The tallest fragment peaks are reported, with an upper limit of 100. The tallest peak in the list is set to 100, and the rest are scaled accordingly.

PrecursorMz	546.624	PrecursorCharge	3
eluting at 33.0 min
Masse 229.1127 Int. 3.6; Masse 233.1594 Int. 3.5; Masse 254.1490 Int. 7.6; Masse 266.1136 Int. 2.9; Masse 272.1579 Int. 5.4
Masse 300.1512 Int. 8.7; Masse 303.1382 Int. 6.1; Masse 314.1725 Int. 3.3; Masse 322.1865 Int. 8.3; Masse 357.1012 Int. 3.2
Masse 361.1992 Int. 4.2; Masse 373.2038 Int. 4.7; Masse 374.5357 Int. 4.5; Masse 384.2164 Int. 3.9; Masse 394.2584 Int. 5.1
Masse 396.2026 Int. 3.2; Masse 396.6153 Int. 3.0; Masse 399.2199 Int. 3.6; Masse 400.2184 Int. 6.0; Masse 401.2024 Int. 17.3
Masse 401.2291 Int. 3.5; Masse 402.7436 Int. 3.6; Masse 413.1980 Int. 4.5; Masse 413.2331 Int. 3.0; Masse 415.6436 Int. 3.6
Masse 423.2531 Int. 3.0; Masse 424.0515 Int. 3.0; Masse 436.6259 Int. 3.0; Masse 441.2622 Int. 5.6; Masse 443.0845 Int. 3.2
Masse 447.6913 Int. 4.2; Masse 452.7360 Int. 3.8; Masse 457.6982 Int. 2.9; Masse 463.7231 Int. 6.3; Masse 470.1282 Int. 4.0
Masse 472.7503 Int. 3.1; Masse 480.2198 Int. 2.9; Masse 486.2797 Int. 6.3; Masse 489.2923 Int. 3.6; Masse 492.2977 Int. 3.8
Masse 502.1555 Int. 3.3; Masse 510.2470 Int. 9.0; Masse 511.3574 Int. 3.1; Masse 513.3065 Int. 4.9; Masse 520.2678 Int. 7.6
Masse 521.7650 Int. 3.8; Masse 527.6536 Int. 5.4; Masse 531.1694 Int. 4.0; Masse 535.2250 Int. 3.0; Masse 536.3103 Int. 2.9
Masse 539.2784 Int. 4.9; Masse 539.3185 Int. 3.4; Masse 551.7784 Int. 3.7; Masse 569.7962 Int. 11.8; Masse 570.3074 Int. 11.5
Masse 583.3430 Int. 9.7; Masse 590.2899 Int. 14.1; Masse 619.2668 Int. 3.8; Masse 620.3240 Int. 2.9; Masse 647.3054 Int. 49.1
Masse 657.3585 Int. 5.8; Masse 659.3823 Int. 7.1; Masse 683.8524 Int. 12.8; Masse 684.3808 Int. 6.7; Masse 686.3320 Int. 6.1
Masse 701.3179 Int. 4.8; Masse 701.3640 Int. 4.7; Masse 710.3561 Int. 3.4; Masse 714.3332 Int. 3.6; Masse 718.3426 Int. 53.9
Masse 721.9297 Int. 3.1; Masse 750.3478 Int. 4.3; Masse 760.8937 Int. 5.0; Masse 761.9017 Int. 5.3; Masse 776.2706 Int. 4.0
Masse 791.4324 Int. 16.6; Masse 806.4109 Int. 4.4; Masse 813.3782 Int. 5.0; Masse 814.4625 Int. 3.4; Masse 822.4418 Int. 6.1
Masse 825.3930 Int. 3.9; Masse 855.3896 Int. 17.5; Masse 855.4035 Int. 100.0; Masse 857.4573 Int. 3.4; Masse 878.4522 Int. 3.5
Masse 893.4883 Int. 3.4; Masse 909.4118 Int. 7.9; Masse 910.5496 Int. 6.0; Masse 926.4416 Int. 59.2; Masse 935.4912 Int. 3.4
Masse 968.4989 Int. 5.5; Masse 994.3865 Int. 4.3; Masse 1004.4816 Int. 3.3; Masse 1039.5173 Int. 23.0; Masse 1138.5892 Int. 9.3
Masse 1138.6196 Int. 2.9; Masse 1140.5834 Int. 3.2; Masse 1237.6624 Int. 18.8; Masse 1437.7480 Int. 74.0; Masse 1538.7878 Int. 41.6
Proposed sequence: VTAEVVLAHAGSGSSPR - 0.99
Calculated monoisotopic mass: 1636.8533 Da
Intensity explained: 60%
Cleavages seen: 12 of 16
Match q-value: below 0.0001
Species: Bos taurus
Precursor neutral mass: 1636.850 Da
Peak annotations: 590.2899 is y6, 647.3054 is y7, 718.3426 is y8, 855.4035 is y9, 926.4416 is y10, 463.7231 is y10++, 1039.5173 is y11, 520.2678 is y11++, 1138.5892 is y12, 569.7962 is y12++, 1237.6624 is y13, 1437.7480 is y15, 1538.7878 is y16, 272.1579 is b3, 401.2024 is b4, 683.8524 is b15++, 701.3179 is y8-NH3, 909.4118 is y10-NH3, 760.8937 is y16-H2O++, 254.1490 is b3-H2O, 373.2038 is a4, 322.1865 is int. LAH, 399.2199 is int. AEVV

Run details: The sample was obtained from Bos taurus. Digestion of the proteins employed trypsin. Instrument of acquisition: timsTOF Pro.